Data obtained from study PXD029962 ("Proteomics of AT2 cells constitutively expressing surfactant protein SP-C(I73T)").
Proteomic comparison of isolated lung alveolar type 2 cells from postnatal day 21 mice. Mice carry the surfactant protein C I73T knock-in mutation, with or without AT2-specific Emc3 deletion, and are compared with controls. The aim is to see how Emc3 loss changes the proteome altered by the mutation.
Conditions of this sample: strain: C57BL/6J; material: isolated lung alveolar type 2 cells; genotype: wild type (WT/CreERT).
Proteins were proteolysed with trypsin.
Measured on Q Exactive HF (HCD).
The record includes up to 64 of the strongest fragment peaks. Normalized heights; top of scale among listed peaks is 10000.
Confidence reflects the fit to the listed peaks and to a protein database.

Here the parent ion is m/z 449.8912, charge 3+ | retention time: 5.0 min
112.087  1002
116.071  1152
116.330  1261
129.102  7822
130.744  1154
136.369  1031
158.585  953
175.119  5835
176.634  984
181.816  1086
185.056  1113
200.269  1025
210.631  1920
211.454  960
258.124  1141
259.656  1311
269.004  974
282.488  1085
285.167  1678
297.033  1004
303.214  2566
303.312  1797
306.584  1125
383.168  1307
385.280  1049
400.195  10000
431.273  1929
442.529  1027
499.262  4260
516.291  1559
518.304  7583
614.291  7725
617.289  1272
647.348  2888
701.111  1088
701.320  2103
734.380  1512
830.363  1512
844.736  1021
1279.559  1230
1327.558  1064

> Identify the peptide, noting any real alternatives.
RQDVDSESQKR, 90%

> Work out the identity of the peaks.
400.195,b3
614.291,b5
518.304,y4
175.119,y1
499.262,b4
647.348,y5
303.214,y2
701.320,b6
431.273,y3
285.167,b2
734.380,y6
830.363,b7
259.656,y4 2+
383.168,b3-NH3
112.087,immonium R-NH3

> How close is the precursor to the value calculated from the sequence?
The m/z calculates to 449.8919, so the error is -1.5 ppm.

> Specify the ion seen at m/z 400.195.
That peak, m/z 400.195, is b3: the first 3 residues (RQD), charge 1+.